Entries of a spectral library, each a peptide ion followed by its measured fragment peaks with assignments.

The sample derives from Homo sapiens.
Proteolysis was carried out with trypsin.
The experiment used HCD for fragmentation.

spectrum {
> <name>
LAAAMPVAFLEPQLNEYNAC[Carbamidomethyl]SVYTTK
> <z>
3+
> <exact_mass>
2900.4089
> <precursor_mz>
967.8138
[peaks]
226.118   100 internal PQ
327.202   84 b4
894.416   82 y15++
512.269   68 y4
657.359   66 internal PVAFLE
349.207   61 y3
256.165   58 b3
1206.538   58 y10
120.081   54 F immonium
185.128   52 b2
1043.478   52 y9
339.202   51 internal PQL
929.440   51 y8
136.076   49 Y immonium
387.205   48
458.241   44 b5
1449.631   44 y12
129.102   43 y1-H2O
382.244   42
268.165   41 internal PVA
582.287   36 internal PQLNE
345.159   33 internal AAAM
248.159   33 y2
147.113   32 y1
197.128   31 internal PV
498.266   31
858.399   30 y7
415.233   30 internal PVAF
453.245   30 internal PQLN
1787.793   29
725.398   29 b8
244.092   28 internal NE
528.316   28 internal PVAFL
594.359   27
698.368   27 y6
430.247   27 a5
900.432   26
885.898   25 y15-NH3++
115.087   25
523.322   23
}
ID confidence: almost certain

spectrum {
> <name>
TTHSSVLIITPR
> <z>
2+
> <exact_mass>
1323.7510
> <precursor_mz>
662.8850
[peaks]
985.608   100 y9
561.837   78 y10++
898.575   61 y8
110.072   54 H immonium
552.831   46 y10-H2O++
712.474   40 y6
811.546   28 y7
225.099   27 internal HS
599.387   26 y5
340.162   25 b3
486.304   20 y4
373.219   16 y3
427.194   14 b4
272.172   13 y2
322.150   13 b3-H2O
653.876   12 p-H2O++
278.124   11
612.363   11 y11++
296.135   11
255.146   11 y2-NH3
175.120   9 y1
514.225   7 b5
129.103   6
613.292   6 b6
496.218   6 b5-H2O
1122.658   6 y10
726.382   6 b7
709.820   5
631.868   5
967.603   5 y9-H2O
544.320   5
239.113   5 internal TH
995.587   4
130.087   4
304.142   4
839.452   3 b8
147.113   3
110.079   3
339.205   3
175.107   3 a2
}
ID confidence: almost certain

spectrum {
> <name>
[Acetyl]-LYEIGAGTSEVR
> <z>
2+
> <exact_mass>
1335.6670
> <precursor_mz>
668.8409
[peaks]
291.170   100 a2
776.389   99 y8
128.107   85 a1
596.351   81
808.504   72
333.086   58
907.572   57
889.473   54 y9
319.165   50 b2
709.435   43
1018.516   38 y10
136.076   31 Y immonium
448.207   30 b3
242.077   30
175.119   29 y1
648.331   25 y6
274.187   24 y2
218.059   20
432.154   19
301.155   18 b2-H2O
255.145   17
719.370   17 y7
272.172   17
404.159   15
273.159   15
325.187   13
1121.675   12
120.081   11
293.113   11 internal YE
1006.645   10
245.164   10
129.102   10
387.133   10
297.192   9
178.086   9
531.223   9
215.102   8
110.072   8
486.201   8
201.033   8
}
ID confidence: almost certain